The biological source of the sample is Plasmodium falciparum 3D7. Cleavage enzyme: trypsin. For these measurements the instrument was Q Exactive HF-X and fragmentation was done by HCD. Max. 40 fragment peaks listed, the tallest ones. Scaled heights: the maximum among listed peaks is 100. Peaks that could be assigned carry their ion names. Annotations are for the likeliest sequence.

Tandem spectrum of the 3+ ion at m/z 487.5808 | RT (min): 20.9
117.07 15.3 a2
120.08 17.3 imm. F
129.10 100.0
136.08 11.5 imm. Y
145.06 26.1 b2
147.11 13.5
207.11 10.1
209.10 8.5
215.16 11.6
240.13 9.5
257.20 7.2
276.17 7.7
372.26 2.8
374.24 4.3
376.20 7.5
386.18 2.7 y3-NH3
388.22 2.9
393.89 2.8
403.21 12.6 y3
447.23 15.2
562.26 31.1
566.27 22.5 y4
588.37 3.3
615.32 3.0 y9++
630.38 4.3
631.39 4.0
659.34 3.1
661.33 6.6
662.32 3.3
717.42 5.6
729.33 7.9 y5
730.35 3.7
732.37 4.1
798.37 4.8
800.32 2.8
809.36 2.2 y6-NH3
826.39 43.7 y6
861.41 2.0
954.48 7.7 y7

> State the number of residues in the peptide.
A total of 12 residues.

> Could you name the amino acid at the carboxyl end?
That is arginine (R).

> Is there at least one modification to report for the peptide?
No reportable modification.

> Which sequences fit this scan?
SGSFKKPYYNNR, high, 99%